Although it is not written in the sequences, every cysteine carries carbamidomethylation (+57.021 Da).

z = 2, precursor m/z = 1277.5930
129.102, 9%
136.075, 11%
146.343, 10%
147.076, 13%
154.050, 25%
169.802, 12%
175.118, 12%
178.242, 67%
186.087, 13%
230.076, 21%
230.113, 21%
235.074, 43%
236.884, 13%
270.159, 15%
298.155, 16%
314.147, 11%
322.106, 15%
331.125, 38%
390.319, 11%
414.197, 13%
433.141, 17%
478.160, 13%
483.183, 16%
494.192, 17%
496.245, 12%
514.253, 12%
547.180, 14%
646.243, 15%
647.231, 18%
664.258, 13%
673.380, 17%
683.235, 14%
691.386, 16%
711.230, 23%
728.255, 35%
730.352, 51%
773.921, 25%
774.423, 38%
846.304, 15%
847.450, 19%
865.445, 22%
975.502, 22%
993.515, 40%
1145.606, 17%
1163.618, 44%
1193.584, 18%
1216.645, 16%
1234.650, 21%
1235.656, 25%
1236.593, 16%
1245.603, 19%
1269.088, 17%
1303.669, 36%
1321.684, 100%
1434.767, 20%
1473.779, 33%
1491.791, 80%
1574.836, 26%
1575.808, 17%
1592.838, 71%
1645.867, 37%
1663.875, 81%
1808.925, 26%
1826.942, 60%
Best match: SM[+15.9949]SENYYATGLSAGIQSSW[+15.9949]RVSK
Est. probability: 0.35
Next best: SM[+15.9949]SENYYATGISAGIQSSW[+15.9949]RVSK 0.35; another sequence or form 0.30
Measured neutral mass: 2553.171 Da
Fragment assignments (top candidate): 691.386 (y5), 865.445 (y7 +SS), 993.515 (y8 +Q), 1163.618 (y10 +GI), 1234.650 (y11 +A), 1321.684 (y12 +S), 1434.767 (y13 +L), 1491.791 (y14 +G), 1592.838 (y15 +T), 1663.875 (y16 +A), 1826.942 (y17 +Y), 235.074 (b2 +SM[+15.9949]), 322.106 (b3 +S), 728.255 (b6 +ENY), 129.102 (y1-H2O), 673.380 (y5-H2O), 975.502 (y8-H2O), 1145.606 (y10-H2O), 1216.645 (y11-H2O), 1303.669 (y12-H2O), 1473.779 (y14-H2O), 1574.836 (y15-H2O), 1575.808 (y15-NH3), 1645.867 (y16-H2O), 1808.925 (y17-H2O), 433.141 (b4-H2O), 547.180 (b5-H2O), 664.258 (b6-CH4SO), 711.230 (b6-NH3), 1245.603 (prec-CH4SO(2+)), 1269.088 (prec-NH3(2+)), 230.113 (ATG internal), 331.125 (SEN internal), 478.160 (M[+15.9949]SEN internal), 136.075 (imm. Y), 1235.656 (y11 iso1)

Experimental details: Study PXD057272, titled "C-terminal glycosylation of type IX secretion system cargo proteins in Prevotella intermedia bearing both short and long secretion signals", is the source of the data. Biological source: Prevotella intermedia ATCC 25611 = DSM 20706. Sample details: strain: ATCC 25611; medium: brain-heart infusion and tryptic soy broth with hemin, vitamin K and cysteine; time: 24 h growth. The protease used was trypsin. The instrument was Orbitrap Fusion Lumos.